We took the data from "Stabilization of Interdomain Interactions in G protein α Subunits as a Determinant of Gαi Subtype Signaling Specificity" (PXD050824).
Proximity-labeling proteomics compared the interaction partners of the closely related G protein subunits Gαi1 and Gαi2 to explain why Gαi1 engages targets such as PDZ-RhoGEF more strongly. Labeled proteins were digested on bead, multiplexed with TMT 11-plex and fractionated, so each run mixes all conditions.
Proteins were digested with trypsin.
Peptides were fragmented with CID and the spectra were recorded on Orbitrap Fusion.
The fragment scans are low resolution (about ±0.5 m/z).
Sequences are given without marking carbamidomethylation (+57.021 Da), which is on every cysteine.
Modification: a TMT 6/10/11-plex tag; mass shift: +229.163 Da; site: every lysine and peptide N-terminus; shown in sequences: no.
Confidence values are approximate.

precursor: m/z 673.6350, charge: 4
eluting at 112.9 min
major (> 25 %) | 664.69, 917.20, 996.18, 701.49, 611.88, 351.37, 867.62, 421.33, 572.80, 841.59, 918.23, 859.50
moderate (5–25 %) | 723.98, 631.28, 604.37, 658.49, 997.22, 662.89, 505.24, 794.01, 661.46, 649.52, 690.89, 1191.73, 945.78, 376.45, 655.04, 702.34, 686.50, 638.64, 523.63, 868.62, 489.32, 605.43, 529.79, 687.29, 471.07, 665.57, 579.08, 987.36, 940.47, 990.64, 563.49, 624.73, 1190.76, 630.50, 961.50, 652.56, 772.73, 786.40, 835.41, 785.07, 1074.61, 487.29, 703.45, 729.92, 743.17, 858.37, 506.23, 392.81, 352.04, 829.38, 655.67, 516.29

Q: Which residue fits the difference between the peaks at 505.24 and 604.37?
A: The match is valine (V): gap 99.13, residue mass 99.07.

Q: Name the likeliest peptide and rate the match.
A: AAVGEEKDINTFVGTPVEK (secure, 99%)

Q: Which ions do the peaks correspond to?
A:
  351.37 y4++
  376.45 y1
  487.29 y2-H2O
  505.24 y2
  506.23 y2 isotope
  604.37 y3
  686.50 b9++
  701.49 y4
  702.34 y4 isotope
  785.07 b11-H2O++
  786.40 b6
  794.01 b11++
  841.59 y6-H2O
  858.37 b12-H2O++
  859.50 y6
  867.62 b12++
  917.20 b13++
  940.47 y7-H2O
  945.78 b14++
  996.18 b15++